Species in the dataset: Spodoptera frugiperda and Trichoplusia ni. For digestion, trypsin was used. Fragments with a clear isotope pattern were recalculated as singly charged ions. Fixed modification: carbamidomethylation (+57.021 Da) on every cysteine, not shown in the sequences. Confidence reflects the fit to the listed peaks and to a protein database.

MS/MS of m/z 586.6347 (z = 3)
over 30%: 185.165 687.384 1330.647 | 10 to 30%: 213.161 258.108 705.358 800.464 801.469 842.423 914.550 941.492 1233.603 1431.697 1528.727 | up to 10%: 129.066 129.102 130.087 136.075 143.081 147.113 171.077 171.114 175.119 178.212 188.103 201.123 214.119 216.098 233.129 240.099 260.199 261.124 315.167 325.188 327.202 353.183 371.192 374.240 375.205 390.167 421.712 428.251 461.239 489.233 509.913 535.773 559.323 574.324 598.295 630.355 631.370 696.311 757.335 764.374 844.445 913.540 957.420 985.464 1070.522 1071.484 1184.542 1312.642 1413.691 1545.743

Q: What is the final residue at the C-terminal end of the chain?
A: Lysine (K)

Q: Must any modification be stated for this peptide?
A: No modification to report.

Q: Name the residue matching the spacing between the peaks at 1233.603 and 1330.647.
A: A gap of 97.044 fits proline (P), residue mass 97.053.

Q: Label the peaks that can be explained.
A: {"147.11": "y(1) +K", "260.20": "y(2) +I", "374.24": "y(3) +N", "574.32": "y(5) +AE", "705.36": "y(6) +M", "353.18": "y(6)^2", "842.42": "y(7) +H", "421.71": "y(7)^2", "941.49": "y(8) +V", "1070.52": "y(9) +E", "535.77": "y(9)^2", "1233.60": "y(10) +Y", "1330.65": "y(11) +P", "1431.70": "y(12) +T", "1545.74": "y(13) +N", "213.16": "b(2) +IV", "327.20": "b(3) +N", "428.25": "b(4) +T", "129.10": "y(1)-H2O", "130.09": "y(1)-NH3", "1312.64": "y(11)-H2O", "1413.69": "y(12)-H2O", "1528.73": "y(13)-NH3", "764.37": "y(13)-H2O^2", "185.17": "a(2)", "188.10": "NT-CO internal", "214.12": "VN internal", "216.10": "NT internal", "233.13": "PY-CO internal", "261.12": "PY internal", "315.17": "VNT internal", "390.17": "PYE internal", "489.23": "PYEV internal", "757.34": "PYEVHM internal", "136.08": "immonium Y"}

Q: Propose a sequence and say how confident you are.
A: IVNTPYEVHMAENIK
Assignment confidence: 0.99

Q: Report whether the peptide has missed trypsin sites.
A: None.